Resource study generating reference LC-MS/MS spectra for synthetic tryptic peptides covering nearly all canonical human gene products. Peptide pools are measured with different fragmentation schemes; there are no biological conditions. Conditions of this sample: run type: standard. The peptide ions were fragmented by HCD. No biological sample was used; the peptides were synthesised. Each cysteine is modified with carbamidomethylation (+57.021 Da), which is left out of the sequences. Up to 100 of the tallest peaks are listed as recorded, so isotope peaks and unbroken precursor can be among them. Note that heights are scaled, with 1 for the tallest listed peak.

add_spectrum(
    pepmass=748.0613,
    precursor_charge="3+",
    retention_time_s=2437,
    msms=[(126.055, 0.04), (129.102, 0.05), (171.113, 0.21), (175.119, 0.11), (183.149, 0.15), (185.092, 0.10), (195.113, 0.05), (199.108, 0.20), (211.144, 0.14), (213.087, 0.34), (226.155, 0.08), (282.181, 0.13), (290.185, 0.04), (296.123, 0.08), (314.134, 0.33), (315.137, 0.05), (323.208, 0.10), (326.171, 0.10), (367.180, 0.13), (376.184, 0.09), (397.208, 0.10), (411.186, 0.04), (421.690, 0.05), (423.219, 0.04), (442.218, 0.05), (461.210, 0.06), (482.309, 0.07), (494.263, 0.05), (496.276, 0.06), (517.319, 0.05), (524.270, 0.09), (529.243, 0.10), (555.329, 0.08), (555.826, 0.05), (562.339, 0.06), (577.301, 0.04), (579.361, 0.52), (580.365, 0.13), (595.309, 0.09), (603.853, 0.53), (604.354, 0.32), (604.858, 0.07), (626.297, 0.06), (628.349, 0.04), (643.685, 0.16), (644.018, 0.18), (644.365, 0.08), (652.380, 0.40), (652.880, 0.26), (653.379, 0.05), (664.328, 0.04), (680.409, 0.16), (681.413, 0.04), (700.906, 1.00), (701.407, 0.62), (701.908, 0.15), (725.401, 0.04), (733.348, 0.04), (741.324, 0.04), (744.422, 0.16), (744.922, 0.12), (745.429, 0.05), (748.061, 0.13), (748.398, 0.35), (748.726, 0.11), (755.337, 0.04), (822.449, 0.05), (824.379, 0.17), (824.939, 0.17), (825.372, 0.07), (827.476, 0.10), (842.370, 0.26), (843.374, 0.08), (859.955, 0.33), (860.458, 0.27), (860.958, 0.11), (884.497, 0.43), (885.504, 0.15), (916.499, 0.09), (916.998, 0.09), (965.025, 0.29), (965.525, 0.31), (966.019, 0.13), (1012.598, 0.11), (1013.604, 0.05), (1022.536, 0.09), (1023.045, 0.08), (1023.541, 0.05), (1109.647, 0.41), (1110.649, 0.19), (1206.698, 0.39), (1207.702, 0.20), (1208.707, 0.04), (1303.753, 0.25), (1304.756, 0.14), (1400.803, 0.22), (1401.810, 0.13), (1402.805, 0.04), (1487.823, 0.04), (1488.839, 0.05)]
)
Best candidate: TPDPLACSPPPPKGFTPPPLR
Est. probability: 99%
Mods: only the fixed ones; Calculated monoisotopic mass: 2241.1616 Da; Share of listed intensity explained: 89%; Residues whose order the peaks leave open: T1-P2, P18-L20
Fragment ions: 171.113 a2; 175.119 y1; 183.149 int. PL-CO; 185.092 int. SP; 195.113 int. PP; 199.108 b2; 211.144 int. PL; 213.087 int. PD; 226.155 int. PK; 282.181 int. PLA; 290.185 y5 2+; 296.123 b3-H2O; 314.134 b3; 315.137 b3 M+1; 323.208 int. PPK; 326.171 int. DPL; 397.208 int. DPLA; 411.186 b4; 482.309 y4; 494.263 int. PDPLA; 496.276 a5; 524.270 b5; 529.243 int. PLACS; 555.329 y10 2+; 555.826 y10 2+ M+1; 562.339 y5-NH3; 577.301 b6-H2O; 579.361 y5; 580.365 y5 M+1; 595.309 b6; 603.853 y11 2+; 604.354 y11 2+ M+1; 604.858 y11 2+ M+2; 626.297 int. PLACSP; 628.349 int. PPKGFT; 643.685 y18 3+; 644.018 y18 3+ M+1; 652.380 y12 2+; 652.880 y12 2+ M+1; 653.379 y12 2+ M+2; 680.409 y6; 681.413 y6 M+1; 700.906 y13 2+; 701.407 y13 2+ M+1; 701.908 y13 2+ M+2; 744.422 y14 2+; 744.922 y14 2+ M+1; 745.429 y14 2+ M+2; 748.061 prec 3+; 755.337 b7; 827.476 y7; 842.370 b8; 843.374 b8 M+1; 859.955 y16 2+; 860.458 y16 2+ M+1; 860.958 y16 2+ M+2; 884.497 y8; 885.504 y8 M+1; 916.499 y17 2+; 916.998 y17 2+ M+1; 965.025 y18 2+; 965.525 y18 2+ M+1; 966.019 y18 2+ M+2; 1012.598 y9; 1013.604 y9 M+1; 1022.536 y19 2+; 1023.045 y19 2+ M+1; 1023.541 y19 2+ M+2; 1109.647 y10; 1110.649 y10 M+1; 1206.698 y11; 1207.702 y11 M+1; 1208.707 y11 M+2; 1303.753 y12; 1304.756 y12 M+1; 1400.803 y13; 1401.810 y13 M+1; 1402.805 y13 M+2; 1487.823 y14; 1488.839 y14 M+1